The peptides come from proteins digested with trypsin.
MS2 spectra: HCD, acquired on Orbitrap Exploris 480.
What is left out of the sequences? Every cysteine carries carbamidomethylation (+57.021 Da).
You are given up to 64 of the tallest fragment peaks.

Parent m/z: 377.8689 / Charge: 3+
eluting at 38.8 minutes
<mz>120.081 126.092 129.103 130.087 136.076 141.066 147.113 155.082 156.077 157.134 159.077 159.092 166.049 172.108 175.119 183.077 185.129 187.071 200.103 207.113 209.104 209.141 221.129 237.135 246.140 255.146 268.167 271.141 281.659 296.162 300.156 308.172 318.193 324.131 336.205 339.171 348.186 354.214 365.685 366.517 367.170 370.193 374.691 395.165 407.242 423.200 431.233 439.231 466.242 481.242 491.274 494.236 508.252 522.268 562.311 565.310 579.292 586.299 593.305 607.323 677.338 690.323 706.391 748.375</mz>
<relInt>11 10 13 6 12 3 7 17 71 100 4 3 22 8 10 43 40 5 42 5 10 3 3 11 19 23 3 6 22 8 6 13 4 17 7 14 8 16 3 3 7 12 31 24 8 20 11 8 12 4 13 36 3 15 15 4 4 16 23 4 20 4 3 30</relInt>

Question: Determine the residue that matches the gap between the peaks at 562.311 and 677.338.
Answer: The residue mass of aspartate (D) is 115.027, which matches the gap of 115.027.

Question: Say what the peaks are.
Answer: 156.08 y1, 255.15 y2, 354.21 y3, 491.27 y4, 246.14 y4++, 562.31 y5, 281.66 y5++, 677.34 y6, 339.17 y6++, 748.38 y7, 374.69 y7++, 431.23 y8++, 200.10 b2, 271.14 b3, 439.23 b9++, 237.14 y2-H2O, 336.21 y3-H2O, 365.69 y7-H2O++, 522.27 y10-NH3++, 183.08 b2-NH3, 172.11 a2, 157.13 int(AL-CO), 159.08 int(AD-CO), 185.13 int(AL), 187.07 int(AD), 209.10 int(AH), 300.16 int(LAD), 308.17 int(AHV), 324.13 int(DAH), 407.24 int(AHVV), 423.20 int(DAHV)

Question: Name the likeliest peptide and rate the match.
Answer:
  AQALADAHVVH - 99%

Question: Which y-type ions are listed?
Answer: y1, y2, y3, y4, y5, y6, y7 and y8.